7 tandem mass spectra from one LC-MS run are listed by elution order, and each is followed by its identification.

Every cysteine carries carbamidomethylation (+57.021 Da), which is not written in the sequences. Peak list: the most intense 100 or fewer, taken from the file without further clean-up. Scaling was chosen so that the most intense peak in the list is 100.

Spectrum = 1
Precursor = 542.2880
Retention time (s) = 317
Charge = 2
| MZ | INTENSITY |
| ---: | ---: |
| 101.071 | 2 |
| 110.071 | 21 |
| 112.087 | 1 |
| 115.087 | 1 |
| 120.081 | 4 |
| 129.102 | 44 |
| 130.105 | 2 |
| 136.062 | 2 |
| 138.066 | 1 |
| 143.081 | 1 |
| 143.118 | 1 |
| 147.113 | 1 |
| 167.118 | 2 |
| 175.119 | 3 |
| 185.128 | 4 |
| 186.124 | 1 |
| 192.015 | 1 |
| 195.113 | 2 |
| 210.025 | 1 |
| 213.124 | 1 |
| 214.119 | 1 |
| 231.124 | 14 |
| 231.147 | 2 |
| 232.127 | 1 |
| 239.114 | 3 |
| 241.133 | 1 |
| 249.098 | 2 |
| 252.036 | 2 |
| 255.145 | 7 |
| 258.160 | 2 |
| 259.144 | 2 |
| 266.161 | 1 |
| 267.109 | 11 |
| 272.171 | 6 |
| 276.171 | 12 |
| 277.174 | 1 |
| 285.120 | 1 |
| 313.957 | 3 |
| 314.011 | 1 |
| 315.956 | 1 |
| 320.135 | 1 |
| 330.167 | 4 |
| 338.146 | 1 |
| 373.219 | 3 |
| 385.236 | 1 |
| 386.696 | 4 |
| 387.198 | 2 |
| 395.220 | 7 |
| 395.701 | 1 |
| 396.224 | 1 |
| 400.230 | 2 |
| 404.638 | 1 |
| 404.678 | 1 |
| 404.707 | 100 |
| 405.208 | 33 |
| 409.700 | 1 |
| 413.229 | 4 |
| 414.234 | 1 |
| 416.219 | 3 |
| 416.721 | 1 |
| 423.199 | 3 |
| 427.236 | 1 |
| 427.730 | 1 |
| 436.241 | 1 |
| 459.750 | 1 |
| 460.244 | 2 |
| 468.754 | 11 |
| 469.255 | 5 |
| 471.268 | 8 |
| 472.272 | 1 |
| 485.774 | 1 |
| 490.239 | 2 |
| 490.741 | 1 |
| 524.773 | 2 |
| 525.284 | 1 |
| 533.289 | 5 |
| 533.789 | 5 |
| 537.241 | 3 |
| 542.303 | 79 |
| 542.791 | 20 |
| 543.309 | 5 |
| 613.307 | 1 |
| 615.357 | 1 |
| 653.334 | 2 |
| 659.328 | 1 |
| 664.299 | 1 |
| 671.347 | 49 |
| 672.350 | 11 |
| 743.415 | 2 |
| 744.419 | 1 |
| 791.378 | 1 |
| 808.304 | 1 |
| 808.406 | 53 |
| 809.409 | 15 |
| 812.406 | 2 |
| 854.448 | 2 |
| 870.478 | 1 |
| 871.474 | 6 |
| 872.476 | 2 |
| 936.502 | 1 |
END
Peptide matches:
1. FKHEAAQPR: 0.99
Peak labels:
y(1)	175.119
y(2)	272.171
y(3)	400.230
y(4)	471.268
y(6)	671.347
y(7)	808.406
y(7)^2	404.707
y(8)	936.502
y(8)^2	468.754
b(2)	276.171
b(3)	413.229
b(5)	613.307
b(7)	812.406
y(2)-NH3	255.145
y(5)-NH3	525.284
y(6)-H2O	653.334
y(7)-NH3	791.378
y(7)-H2O^2	395.701
y(8)-H2O^2	459.750
y(8)-NH3^2	460.244
b(2)-H2O	258.160
b(2)-NH3	259.144
b(3)-H2O	395.220
a(3)	385.236
internal-AA-CO	115.087
internal-AA	143.081
internal-HE-CO	239.114
internal-HE-H2O	249.098
internal-KH	266.161
internal-HE	267.109
internal-HEA-H2O	320.135
internal-HEA	338.146
Q immonium	101.071
H immonium	110.071
R-NH3 immonium	112.087
F immonium	120.081
b(2)+i	277.174
b(3)-H2O+i	396.224
y(7)^2+i	405.208
b(3)+i	414.234
y(8)^2+i	469.255
y(4)+i	472.272
y(6)+i	672.350
y(7)+i	809.409

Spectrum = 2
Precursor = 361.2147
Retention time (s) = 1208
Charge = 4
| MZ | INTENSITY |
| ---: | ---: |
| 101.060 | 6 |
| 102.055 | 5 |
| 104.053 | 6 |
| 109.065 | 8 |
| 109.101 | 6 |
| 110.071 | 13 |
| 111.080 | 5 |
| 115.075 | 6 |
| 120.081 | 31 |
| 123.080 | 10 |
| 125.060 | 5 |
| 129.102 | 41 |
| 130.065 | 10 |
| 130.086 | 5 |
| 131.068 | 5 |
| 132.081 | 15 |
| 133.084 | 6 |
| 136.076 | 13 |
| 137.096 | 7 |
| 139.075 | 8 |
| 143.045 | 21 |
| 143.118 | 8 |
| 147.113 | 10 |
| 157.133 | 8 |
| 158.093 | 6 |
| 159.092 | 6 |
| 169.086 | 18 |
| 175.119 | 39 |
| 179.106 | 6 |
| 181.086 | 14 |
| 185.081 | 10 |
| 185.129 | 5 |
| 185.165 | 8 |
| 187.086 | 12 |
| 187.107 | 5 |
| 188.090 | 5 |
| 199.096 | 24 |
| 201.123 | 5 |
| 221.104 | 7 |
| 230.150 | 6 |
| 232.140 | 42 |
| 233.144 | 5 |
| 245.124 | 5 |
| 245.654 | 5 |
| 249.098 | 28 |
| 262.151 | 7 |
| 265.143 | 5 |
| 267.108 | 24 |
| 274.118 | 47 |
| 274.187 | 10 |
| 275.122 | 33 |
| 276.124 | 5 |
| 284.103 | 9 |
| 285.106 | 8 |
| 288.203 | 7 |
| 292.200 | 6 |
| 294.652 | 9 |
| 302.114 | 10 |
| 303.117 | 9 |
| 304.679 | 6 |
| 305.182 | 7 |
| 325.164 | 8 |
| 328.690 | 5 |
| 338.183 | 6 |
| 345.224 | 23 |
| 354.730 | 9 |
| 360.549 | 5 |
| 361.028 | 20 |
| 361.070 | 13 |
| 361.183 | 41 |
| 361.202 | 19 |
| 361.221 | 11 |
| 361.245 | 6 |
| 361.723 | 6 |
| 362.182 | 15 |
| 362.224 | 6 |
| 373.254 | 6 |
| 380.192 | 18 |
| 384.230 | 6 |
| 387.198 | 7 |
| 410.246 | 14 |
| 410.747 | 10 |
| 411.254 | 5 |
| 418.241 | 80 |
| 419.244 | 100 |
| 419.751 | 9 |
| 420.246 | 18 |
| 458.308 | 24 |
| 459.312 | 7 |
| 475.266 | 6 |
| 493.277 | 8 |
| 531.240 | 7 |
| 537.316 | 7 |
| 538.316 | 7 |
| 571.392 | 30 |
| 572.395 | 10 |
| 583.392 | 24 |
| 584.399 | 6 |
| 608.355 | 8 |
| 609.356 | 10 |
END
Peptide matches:
1. TKGEDVTKPLVVR: 0.90
Peak labels:
y(1)	175.119
y(2)	274.187
y(3)	373.254
y(5)	583.392
y(5)^2	292.200
b(2)	230.150
b(5)	531.240
y(1)-NH3	158.093
E immonium	102.055
y(5)+i	584.399

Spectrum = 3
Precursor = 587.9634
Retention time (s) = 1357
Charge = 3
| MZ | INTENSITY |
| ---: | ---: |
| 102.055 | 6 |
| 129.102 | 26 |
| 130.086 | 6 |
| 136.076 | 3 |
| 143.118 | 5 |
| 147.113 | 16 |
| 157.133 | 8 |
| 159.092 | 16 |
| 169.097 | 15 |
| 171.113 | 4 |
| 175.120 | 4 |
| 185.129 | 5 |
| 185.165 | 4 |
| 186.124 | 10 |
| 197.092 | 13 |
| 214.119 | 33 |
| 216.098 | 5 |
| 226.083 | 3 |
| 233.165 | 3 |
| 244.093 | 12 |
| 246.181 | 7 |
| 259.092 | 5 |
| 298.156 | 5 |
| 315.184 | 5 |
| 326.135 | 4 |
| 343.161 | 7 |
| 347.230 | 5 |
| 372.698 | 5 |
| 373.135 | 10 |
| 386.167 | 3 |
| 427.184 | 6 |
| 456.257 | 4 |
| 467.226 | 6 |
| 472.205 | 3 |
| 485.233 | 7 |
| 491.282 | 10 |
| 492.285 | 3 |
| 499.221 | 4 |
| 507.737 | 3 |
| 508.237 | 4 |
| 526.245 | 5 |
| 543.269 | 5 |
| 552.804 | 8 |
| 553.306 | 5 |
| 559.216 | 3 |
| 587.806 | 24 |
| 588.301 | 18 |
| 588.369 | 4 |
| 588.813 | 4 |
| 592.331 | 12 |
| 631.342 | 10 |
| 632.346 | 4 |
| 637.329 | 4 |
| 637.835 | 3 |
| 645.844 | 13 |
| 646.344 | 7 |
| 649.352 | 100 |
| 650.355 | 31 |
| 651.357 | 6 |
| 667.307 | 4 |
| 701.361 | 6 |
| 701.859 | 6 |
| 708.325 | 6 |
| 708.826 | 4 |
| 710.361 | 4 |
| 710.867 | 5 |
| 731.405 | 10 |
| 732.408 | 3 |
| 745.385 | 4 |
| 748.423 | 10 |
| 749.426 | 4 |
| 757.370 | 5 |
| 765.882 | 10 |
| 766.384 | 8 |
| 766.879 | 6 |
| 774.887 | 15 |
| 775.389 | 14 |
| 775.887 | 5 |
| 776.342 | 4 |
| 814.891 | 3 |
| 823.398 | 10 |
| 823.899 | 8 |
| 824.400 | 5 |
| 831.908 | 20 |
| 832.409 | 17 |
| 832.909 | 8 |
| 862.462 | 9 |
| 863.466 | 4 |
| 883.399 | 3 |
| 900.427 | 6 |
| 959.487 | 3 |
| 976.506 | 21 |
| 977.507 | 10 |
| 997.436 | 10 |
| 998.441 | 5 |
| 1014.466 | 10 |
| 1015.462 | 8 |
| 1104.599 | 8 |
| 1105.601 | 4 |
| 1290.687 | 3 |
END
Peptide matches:
1. VNEEWKNNVGTGSTVK: 0.99
Peak labels:
y(1)	147.113
y(2)	246.181
y(3)	347.230
y(5)	491.282
y(6)	592.331
y(7)	649.352
y(8)	748.423
y(9)	862.462
y(10)	976.506
y(11)	1104.599
y(11)^2	552.804
y(12)	1290.687
y(12)^2	645.844
y(13)^2	710.361
y(14)^2	774.887
y(15)^2	831.908
b(2)	214.119
b(3)	343.161
b(4)	472.205
b(7)	900.427
b(8)	1014.466
b(8)^2	507.737
b(13)^2	708.325
y(1)-H2O	129.102
y(1)-NH3	130.086
y(7)-H2O	631.342
y(10)-NH3	959.487
y(12)-NH3^2	637.329
y(13)-H2O^2	701.361
y(14)-H2O^2	765.882
y(15)-NH3^2	823.398
b(2)-NH3	197.092
b(3)-NH3	326.135
b(7)-NH3	883.399
b(8)-NH3	997.436
b(8)-NH3^2	499.221
a(2)	186.124
internal-GTG	216.098
internal-NE-H2O	226.083
internal-NE	244.093
internal-EE	259.092
internal-WK	315.184
internal-NEE	373.135
internal-KNNV	456.257
internal-WKNN	543.269
internal-NEEW	559.216
E immonium	102.055
W immonium	159.092
y(5)+i	492.285
b(8)^2+i	508.237
y(11)^2+i	553.306
y(7)-H2O+i	632.346
y(12)-NH3^2+i	637.835
y(12)^2+i	646.344
y(7)+i	650.355
y(7)+2i	651.357
y(13)-H2O^2+i	701.859
b(13)^2+i	708.826
y(13)^2+i	710.867
y(8)+i	749.426
y(14)-H2O^2+i	766.384
y(14)-H2O^2+2i	766.879
y(14)^2+i	775.389
y(14)^2+2i	775.887
y(15)-NH3^2+i	823.899
y(15)-NH3^2+2i	824.400
y(15)^2+i	832.409
y(15)^2+2i	832.909
y(9)+i	863.466
y(10)+i	977.507
b(8)-NH3+i	998.441
b(8)+i	1015.462
y(11)+i	1105.601

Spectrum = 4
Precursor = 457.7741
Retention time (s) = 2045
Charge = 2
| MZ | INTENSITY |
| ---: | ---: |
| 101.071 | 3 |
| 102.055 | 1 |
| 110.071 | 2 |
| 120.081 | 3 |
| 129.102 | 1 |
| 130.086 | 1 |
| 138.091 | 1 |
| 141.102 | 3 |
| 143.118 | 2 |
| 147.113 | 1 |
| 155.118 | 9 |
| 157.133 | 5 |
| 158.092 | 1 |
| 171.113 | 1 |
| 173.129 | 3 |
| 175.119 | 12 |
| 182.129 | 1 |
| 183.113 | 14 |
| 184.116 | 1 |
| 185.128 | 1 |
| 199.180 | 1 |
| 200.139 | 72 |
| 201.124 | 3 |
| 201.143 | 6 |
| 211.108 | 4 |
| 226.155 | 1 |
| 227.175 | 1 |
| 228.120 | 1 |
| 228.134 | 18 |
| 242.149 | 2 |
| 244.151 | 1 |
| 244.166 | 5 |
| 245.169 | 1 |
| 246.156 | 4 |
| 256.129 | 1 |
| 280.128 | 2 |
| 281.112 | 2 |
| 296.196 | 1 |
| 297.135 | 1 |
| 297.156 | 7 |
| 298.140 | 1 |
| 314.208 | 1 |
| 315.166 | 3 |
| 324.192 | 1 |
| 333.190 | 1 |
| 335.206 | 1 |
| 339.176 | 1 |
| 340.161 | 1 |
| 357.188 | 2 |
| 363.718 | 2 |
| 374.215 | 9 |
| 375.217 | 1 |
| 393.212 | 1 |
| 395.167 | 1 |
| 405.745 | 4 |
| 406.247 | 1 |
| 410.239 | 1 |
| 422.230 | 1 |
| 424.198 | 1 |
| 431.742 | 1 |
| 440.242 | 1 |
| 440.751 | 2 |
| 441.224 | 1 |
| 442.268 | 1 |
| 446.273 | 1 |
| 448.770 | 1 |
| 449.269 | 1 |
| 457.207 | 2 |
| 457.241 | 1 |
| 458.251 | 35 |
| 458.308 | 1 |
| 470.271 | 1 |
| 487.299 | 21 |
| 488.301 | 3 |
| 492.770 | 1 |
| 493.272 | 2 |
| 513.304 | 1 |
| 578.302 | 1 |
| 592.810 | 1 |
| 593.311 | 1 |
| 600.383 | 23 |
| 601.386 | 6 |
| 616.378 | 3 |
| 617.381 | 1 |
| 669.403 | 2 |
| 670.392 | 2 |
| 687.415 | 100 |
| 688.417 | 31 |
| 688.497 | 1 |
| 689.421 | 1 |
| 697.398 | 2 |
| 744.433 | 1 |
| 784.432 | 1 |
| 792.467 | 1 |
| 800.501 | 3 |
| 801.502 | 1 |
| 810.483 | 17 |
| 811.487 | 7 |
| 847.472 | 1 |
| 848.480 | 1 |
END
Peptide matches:
1. NLSLLQAR: 0.99
Peak labels:
y(1)	175.119
y(2)	246.156
y(3)	374.215
y(4)	487.299
y(4)^2	244.151
y(5)	600.383
y(6)	687.415
y(7)	800.501
b(2)	228.134
b(3)	315.166
y(1)-NH3	158.092
y(3)-NH3	357.188
y(4)-NH3	470.271
y(6)-NH3	670.392
y(6)-H2O^2	335.206
b(2)-NH3	211.108
b(3)-H2O	297.156
b(3)-NH3	298.140
b(4)-H2O	410.239
a(2)	200.139
p-H2O^2	448.770
internal-LS-CO	173.129
internal-LS-H2O	183.113
internal-LL-CO	199.180
internal-LS	201.124
internal-LL	227.175
internal-LQ	242.149
internal-LSL-H2O	296.196
internal-LSL	314.208
internal-SLLQ	442.268
Q immonium	101.071
internal-LS-H2O+i	184.116
a(2)+i	201.143
y(3)+i	375.217
p-H2O^2+i	449.269
y(4)+i	488.301
y(5)+i	601.386
y(6)+i	688.417
y(6)+2i	689.421
y(7)+i	801.502

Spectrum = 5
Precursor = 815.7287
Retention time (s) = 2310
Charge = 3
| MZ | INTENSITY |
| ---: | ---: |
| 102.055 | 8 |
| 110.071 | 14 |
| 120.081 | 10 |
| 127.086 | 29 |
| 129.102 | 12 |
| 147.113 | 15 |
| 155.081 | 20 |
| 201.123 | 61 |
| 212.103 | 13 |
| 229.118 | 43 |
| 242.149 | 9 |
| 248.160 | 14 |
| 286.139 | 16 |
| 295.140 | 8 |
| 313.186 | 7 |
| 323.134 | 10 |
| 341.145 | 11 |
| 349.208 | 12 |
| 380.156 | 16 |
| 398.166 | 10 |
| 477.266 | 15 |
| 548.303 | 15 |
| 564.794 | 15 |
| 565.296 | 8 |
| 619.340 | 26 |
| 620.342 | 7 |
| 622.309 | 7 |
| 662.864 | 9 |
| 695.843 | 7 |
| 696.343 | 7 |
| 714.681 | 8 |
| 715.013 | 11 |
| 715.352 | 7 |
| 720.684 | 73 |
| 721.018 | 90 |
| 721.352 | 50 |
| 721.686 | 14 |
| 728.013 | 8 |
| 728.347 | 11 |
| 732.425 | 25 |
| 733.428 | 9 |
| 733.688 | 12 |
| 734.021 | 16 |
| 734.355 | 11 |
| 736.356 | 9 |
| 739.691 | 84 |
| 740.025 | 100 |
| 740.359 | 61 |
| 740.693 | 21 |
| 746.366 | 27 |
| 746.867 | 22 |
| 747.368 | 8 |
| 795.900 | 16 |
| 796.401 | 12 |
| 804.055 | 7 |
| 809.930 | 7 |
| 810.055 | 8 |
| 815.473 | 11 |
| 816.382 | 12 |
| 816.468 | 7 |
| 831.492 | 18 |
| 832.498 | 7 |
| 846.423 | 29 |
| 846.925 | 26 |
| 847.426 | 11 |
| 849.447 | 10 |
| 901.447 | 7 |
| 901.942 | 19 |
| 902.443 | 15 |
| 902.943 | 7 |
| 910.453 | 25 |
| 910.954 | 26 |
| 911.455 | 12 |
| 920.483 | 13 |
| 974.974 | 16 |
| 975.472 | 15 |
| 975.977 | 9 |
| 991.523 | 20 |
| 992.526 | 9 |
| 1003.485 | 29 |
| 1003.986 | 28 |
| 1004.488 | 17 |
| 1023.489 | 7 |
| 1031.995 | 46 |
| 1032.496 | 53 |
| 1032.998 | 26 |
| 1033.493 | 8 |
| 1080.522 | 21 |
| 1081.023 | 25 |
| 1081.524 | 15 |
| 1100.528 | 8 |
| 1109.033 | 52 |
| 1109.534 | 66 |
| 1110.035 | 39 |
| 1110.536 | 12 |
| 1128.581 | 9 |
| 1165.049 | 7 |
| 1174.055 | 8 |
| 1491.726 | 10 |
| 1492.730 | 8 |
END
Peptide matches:
1. VEGPGGEQTVTFDHCVIAAGATTK: 0.99
Peak labels:
y(1)	147.113
y(2)	248.160
y(3)	349.208
y(5)	477.266
y(6)	548.303
y(7)	619.340
y(8)	732.425
y(9)	831.492
y(10)	991.523
y(11)	1128.581
y(11)^2	564.794
y(12)^2	622.309
y(13)^2	695.843
y(14)	1491.726
y(14)^2	746.366
y(15)^2	795.900
y(16)^2	846.423
y(17)^2	910.453
y(18)^2	974.974
y(19)^2	1003.485
y(20)^2	1031.995
y(21)^2	1080.522
y(21)^3	720.684
y(22)^2	1109.033
y(22)^3	739.691
b(2)	229.118
b(3)	286.139
y(1)-H2O	129.102
y(17)-H2O^2	901.447
y(17)-NH3^2	901.942
y(22)-NH3^2	1100.528
a(2)	201.123
internal-GP-CO	127.086
internal-GP	155.081
internal-GPG	212.103
internal-IAAG	313.186
internal-EGPG	341.145
E immonium	102.055
H immonium	110.071
F immonium	120.081
y(11)^2+i	565.296
y(7)+i	620.342
y(13)^2+i	696.343
y(21)^3+i	721.018
y(21)^3+2i	721.352
y(21)^3+3i	721.686
y(8)+i	733.428
y(22)^3+i	740.025
y(22)^3+2i	740.359
y(22)^3+3i	740.693
y(14)^2+i	746.867
y(14)^2+2i	747.368
y(15)^2+i	796.401
y(9)+i	832.498
y(16)^2+i	846.925
y(16)^2+2i	847.426
y(17)-NH3^2+i	902.443
y(17)-NH3^2+2i	902.943
y(17)^2+i	910.954
y(17)^2+2i	911.455
y(18)^2+i	975.472
y(18)^2+2i	975.977
y(10)+i	992.526
y(19)^2+i	1003.986
y(19)^2+2i	1004.488
y(20)^2+i	1032.496
y(20)^2+2i	1032.998
y(20)^2+3i	1033.493
y(21)^2+i	1081.023
y(21)^2+2i	1081.524
y(22)^2+i	1109.534
y(22)^2+2i	1110.035
y(22)^2+3i	1110.536
y(14)+i	1492.730

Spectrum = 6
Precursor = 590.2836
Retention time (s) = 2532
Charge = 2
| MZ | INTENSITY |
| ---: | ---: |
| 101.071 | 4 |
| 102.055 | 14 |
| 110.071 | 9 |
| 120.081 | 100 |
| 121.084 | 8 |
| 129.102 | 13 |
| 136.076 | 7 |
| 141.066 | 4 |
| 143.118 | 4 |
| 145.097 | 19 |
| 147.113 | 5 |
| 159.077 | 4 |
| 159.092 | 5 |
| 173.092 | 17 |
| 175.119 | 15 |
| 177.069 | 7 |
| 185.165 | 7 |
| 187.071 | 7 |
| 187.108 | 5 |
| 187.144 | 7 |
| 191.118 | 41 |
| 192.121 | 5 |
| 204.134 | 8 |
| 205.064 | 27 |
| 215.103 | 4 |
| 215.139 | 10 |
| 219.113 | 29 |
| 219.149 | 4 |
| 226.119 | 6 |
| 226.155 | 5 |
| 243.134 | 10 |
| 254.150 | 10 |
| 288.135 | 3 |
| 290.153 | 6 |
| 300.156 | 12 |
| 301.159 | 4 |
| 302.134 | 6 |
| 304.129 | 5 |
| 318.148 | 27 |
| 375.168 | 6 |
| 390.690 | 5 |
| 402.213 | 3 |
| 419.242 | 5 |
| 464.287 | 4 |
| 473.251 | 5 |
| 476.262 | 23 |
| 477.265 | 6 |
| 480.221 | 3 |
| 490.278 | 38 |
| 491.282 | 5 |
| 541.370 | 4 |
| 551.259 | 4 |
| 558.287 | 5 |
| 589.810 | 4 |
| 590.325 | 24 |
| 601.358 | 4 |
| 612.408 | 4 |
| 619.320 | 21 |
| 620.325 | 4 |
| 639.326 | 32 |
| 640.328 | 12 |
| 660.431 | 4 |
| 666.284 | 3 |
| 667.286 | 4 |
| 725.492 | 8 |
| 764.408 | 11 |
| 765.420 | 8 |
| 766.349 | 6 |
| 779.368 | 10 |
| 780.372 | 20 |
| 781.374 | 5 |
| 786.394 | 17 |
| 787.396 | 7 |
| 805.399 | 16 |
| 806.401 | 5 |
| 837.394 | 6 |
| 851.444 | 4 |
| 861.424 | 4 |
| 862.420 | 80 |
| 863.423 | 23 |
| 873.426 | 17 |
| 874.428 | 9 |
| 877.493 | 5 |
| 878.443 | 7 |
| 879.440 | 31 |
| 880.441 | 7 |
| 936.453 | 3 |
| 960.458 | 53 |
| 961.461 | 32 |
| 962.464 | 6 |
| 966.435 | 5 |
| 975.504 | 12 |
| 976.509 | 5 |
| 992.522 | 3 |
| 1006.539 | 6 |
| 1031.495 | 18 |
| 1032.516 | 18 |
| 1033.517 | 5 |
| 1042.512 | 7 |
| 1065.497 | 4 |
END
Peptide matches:
1. M[+15.9949]GLGWEPAFR: 0.98
Peak labels:
y(1)	175.119
y(4)	490.278
y(5)	619.320
y(6)	805.399
y(7)	862.420
y(8)	975.504
b(2)	205.064
b(3)	318.148
b(4)	375.168
y(4)-NH3	473.251
b(2)-CH4SO	141.066
b(3)-CH4SO	254.150
a(2)	177.069
a(3)	290.153
p-CH4SO^2	558.287
E immonium	102.055
F immonium	120.081
W immonium	159.092
F immonium+i	121.084
y(4)+i	491.282
y(5)+i	620.325
y(6)+i	806.401
y(7)+i	863.423
y(8)+i	976.509
Looks chimeric with: FASSFYGPFR, 2+, precursor 589.78. Ions: b(2) 219.113, y(3) 419.242, y(4) 476.262, y(5) 639.326, y(6) 786.394, y(7) 873.426, y(8) 960.458, y(9) 1031.495

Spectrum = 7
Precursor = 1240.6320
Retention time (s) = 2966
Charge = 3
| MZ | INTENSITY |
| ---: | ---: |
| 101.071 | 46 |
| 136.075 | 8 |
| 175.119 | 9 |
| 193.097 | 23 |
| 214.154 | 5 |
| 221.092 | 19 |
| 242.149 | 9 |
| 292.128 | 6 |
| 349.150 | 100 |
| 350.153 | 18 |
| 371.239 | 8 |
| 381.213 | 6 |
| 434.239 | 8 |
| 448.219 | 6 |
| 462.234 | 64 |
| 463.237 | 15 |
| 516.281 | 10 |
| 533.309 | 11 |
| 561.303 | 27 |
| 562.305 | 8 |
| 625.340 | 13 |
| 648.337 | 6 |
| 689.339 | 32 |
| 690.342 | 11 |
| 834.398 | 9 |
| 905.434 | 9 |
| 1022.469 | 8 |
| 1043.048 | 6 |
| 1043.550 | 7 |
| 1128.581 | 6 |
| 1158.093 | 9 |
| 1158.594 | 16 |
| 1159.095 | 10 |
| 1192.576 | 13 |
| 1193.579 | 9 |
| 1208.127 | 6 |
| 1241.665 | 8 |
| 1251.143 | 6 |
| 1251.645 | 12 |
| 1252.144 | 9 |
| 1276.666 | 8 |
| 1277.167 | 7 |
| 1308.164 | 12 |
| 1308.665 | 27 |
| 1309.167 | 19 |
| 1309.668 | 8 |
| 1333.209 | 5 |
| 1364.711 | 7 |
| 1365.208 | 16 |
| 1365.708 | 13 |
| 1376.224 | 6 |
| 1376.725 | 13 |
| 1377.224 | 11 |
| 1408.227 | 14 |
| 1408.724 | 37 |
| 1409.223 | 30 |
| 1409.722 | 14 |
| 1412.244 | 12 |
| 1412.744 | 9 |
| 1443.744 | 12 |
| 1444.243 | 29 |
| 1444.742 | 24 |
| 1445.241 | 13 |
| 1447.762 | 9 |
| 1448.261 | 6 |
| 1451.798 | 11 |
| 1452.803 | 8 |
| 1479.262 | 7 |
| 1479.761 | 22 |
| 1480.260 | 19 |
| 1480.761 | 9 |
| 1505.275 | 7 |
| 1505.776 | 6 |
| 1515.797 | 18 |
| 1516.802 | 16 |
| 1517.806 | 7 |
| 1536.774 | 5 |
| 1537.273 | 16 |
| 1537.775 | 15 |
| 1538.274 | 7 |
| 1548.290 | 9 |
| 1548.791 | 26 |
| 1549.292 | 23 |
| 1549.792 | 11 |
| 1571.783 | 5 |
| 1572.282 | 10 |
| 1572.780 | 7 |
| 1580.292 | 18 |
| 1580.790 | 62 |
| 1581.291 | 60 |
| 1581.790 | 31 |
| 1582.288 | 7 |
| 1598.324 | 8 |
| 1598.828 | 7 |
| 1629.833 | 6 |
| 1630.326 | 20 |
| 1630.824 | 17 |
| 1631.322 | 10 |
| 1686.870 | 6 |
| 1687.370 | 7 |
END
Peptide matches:
1. GYQLVSDAASLNSVTEANQQKPLLGLFADGNM[+15.9949]PVR: 0.99
Peak labels:
y(1)	175.119
y(3)	371.239
y(6)	689.339
y(9)	1022.469
y(11)	1192.576
y(14)	1515.797
y(19)^2	1043.048
y(21)^2	1158.093
y(23)^2	1251.143
y(24)^2	1308.164
y(25)^2	1364.711
y(26)^2	1408.227
y(27)^2	1443.744
y(28)^2	1479.262
y(29)^2	1536.774
y(30)^2	1580.292
y(31)^2	1629.833
b(2)	221.092
b(3)	349.150
b(4)	462.234
b(5)	561.303
b(6)	648.337
b(8)	834.398
b(9)	905.434
y(6)-CH4SO	625.340
y(11)-CH4SO	1128.581
y(12)-CH4SO	1241.665
y(14)-CH4SO	1451.798
y(26)-CH4SO^2	1376.224
y(30)-CH4SO^2	1548.290
y(30)-NH3^2	1571.783
a(2)	193.097
a(4)	434.239
a(5)	533.309
internal-QL-CO	214.154
internal-QL	242.149
internal-YQ	292.128
Q immonium	101.071
Y immonium	136.075
b(3)+i	350.153
b(4)+i	463.237
b(5)+i	562.305
y(6)+i	690.342
y(19)^2+i	1043.550
y(21)^2+i	1158.594
y(21)^2+2i	1159.095
y(11)+i	1193.579
y(23)^2+i	1251.645
y(23)^2+2i	1252.144
y(24)^2+i	1308.665
y(24)^2+2i	1309.167
y(24)^2+3i	1309.668
y(25)^2+i	1365.208
y(25)^2+2i	1365.708
y(26)-CH4SO^2+i	1376.725
y(26)-CH4SO^2+2i	1377.224
y(26)^2+i	1408.724
y(26)^2+2i	1409.223
y(26)^2+3i	1409.722
y(27)^2+i	1444.243
y(27)^2+2i	1444.742
y(27)^2+3i	1445.241
y(14)-CH4SO+i	1452.803
y(28)^2+i	1479.761
y(28)^2+2i	1480.260
y(28)^2+3i	1480.761
y(14)+i	1516.802
y(14)+2i	1517.806
y(29)^2+i	1537.273
y(29)^2+2i	1537.775
y(29)^2+3i	1538.274
y(30)-CH4SO^2+i	1548.791
y(30)-CH4SO^2+2i	1549.292
y(30)-CH4SO^2+3i	1549.792
y(30)-NH3^2+i	1572.282
y(30)-NH3^2+2i	1572.780
y(30)^2+i	1580.790
y(30)^2+2i	1581.291
y(30)^2+3i	1581.790
y(31)^2+i	1630.326
y(31)^2+2i	1630.824
y(31)^2+3i	1631.322

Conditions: Cleaved with trypsin. Instrument: Orbitrap Exploris 480; fragmentation: HCD.